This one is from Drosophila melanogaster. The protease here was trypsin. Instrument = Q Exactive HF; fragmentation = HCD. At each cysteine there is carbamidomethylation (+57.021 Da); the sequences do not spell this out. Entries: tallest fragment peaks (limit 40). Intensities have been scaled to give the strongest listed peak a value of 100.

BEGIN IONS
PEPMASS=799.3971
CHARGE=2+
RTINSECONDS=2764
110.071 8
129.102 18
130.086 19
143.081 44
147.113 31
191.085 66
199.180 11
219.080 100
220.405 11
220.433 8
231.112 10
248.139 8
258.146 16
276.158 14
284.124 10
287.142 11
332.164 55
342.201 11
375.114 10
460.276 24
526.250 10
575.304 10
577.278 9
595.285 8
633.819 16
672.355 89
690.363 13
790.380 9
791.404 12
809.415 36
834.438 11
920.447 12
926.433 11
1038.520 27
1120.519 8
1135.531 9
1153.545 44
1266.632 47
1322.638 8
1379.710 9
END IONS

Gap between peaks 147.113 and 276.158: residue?
The peaks are 129.045 apart, matching glutamate (E) with residue mass 129.043.

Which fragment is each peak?
147.113 (y1), 276.158 (y2), 460.276 (y4), 575.304 (y5), 672.355 (y6), 809.415 (y7), 1038.520 (y9), 1153.545 (y10), 577.278 (y10++), 1266.632 (y11), 633.819 (y11++), 1379.710 (y12), 690.363 (y12++), 219.080 (b2), 332.164 (b3), 926.433 (b8), 1322.638 (b12), 129.102 (y1-H2O), 130.086 (y1-NH3), 258.146 (y2-H2O), 791.404 (y7-H2O), 920.447 (y8-NH3), 1135.531 (y10-H2O), 191.085 (a2), 284.124 (internal PDA), 342.201 (internal ILD), 526.250 (internal PDALE), 110.071 (imm H)

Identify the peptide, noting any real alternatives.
{"SMILDTQHPDALEK": "99%"}